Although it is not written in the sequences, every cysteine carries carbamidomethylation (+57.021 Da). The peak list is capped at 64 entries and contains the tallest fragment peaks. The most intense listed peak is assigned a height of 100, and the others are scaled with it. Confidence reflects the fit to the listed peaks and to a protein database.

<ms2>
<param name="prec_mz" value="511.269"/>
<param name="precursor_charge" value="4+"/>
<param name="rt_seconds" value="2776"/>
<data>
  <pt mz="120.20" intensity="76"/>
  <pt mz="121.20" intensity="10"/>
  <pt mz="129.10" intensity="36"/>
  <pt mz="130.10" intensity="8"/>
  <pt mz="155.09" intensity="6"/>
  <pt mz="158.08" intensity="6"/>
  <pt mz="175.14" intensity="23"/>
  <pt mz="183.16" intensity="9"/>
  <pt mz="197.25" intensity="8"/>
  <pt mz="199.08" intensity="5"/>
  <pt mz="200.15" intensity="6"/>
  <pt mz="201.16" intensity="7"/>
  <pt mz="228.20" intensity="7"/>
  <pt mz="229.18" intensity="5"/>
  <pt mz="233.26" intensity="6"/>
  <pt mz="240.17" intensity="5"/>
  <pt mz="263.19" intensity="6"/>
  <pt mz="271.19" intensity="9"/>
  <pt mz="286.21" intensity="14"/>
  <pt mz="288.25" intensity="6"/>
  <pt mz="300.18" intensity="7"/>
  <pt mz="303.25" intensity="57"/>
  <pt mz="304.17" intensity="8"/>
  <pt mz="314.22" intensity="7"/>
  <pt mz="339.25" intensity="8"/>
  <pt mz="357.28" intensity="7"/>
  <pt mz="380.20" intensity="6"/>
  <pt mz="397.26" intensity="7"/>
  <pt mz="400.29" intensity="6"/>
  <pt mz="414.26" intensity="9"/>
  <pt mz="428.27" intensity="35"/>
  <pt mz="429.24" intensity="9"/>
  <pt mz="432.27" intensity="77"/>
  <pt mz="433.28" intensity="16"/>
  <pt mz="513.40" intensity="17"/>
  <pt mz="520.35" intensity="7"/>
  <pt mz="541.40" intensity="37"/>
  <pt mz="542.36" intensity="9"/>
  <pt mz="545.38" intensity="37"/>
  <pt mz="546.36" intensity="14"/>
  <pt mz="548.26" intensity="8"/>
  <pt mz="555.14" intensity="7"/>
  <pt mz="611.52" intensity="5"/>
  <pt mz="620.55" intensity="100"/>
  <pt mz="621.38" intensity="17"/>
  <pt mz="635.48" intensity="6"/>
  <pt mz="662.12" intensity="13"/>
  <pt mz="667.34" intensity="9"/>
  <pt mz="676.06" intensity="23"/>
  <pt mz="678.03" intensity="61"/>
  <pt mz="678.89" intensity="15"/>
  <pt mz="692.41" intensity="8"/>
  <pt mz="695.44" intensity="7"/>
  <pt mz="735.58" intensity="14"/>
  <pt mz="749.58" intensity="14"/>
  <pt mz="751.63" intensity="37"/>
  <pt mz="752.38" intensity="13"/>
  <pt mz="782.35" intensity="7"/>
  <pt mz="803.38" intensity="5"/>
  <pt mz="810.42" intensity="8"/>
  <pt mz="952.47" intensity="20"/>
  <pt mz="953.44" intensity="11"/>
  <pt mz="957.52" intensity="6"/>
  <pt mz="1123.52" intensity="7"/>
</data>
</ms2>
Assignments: 175.14 y1, 303.25 y2, 432.27 y3, 545.38 y4, 692.41 y5, 952.47 y7, 555.14 y8^2, 620.55 y9^2, 678.03 y10^2, 751.63 y11^2, 957.52 y15^2, 228.20 b2, 357.28 b3, 428.27 b4, 541.40 b5, 271.19 b5^2, 803.38 b7, 676.06 b11^2, 749.58 b12^2, 158.08 y1-17, 286.21 y2-17, 611.52 y9-18^2, 339.25 b3-18, 200.15 a2, 400.29 a4, 513.40 a5, 414.26 y3-18 or y9^3, 120.20 imm. F, 429.24 b4 iso1, 433.28 y3 iso1, 542.36 b5 iso1, 546.36 y4 iso1, 953.44 y7 iso1
First choice: KVEAIFDMRPYFIEQR [0.99]
Modifications: none
Formula: C94H144N24O25S
Calculated monoisotopic mass: 2041.0455 Da
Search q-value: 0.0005
Precursor neutral mass: 2041.047 Da
Order not shown by the fragments: P10-Y11

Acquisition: The sample was taken from Flavobacterium sp. 316. Sample conditions: strain: DSM2064 (UW101); treatment: phosphate replete; dose: 1.4 mM KH2PO4; medium: Minimal A medium with glucose. The protease used was trypsin. The instrument was Orbitrap Fusion ETD. The fragment scans are low resolution (about ±0.5 m/z).